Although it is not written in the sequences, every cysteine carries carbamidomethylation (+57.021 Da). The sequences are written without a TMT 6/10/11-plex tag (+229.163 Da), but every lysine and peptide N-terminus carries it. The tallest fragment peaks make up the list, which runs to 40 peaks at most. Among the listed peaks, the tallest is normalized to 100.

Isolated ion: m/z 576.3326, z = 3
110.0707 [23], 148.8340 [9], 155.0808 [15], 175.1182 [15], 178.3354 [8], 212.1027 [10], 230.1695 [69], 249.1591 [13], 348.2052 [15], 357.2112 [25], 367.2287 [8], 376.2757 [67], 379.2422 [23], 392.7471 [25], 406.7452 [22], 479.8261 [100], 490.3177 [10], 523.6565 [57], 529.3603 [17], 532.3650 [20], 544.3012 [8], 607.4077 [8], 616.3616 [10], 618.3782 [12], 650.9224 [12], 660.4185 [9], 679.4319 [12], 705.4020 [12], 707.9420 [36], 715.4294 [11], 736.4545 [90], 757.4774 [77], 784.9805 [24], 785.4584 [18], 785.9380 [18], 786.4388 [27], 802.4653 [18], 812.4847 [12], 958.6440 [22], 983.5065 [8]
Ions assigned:
175.12: y1+ +R
367.23: b1+ +H
544.30: y7-H2O++
110.07: immonium H
230.17: whole tag
First choice: HIAAEEVSKER (tentative, 60%)
Observed mass: 1725.976 Da

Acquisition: Species: Homo sapiens. Digestion protease: trypsin. Instrument: Orbitrap Fusion Lumos; fragmentation: HCD.